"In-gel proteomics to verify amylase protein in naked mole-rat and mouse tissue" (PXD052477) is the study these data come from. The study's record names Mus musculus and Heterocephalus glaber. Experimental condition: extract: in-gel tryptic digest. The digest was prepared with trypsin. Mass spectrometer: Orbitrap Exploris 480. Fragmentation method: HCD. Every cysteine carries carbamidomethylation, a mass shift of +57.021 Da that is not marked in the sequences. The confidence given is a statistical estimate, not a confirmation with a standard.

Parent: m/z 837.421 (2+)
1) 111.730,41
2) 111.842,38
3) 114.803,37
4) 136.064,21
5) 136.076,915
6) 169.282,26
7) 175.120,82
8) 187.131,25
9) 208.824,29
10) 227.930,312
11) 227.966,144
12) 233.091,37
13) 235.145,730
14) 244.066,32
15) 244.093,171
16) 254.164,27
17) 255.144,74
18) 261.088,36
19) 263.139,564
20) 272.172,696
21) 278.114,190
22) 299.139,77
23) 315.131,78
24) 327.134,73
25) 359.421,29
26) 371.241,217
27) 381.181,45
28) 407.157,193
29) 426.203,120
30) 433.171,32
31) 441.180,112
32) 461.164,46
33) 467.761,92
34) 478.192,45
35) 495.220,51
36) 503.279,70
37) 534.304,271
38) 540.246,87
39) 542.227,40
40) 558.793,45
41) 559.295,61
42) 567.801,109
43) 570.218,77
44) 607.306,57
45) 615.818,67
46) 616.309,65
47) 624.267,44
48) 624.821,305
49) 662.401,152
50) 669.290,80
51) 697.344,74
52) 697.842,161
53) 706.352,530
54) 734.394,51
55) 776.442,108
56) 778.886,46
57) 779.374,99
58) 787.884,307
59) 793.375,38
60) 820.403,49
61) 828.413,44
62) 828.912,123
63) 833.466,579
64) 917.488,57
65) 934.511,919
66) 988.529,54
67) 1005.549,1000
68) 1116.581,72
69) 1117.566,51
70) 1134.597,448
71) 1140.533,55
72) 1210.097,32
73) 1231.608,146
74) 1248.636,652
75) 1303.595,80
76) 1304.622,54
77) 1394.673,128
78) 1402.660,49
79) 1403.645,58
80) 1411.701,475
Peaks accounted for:
136.076 imm Y
175.120 y1
235.145 a2
244.093 internal NE
255.144 y2-NH3
263.139 b2
272.172 y2
278.114 internal YN
299.139 internal YY-CO
315.131 internal NEA
327.134 internal YY
371.241 y3
407.157 internal YNE
426.203 b3
441.180 internal YYN
467.761 y8^2
478.192 internal YNEA
503.279 y9^2
534.304 y4
540.246 b4
558.793 y10-H2O^2
559.295 y10-H2O^2+i
567.801 y10^2
570.218 internal YYNE
615.818 y11-H2O^2
616.309 y11-NH3^2
624.821 y11^2
662.401 y5
669.290 b5
697.344 y12-H2O^2
697.842 y12-NH3^2
706.352 y12^2
776.442 y6
778.886 y13-H2O^2
779.374 y13-NH3^2
787.884 y13^2
828.413 prec-H2O^2
828.912 prec-NH3^2
833.466 y7
917.488 y8-NH3
934.511 y8
988.529 y9-NH3
1005.549 y9
1116.581 y10-H2O
1117.566 y10-NH3
1134.597 y10
1140.533 b10
1231.608 y11-NH3
1248.636 y11
1303.595 b11
1394.673 y12-NH3
1402.660 b12
1411.701 y12
Leading candidate: VYYNEATGNKYVPR [almost certain]
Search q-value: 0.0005; Observed mass: 1672.827 Da; Termini: one end was not made by the enzyme; Order taken from the database: none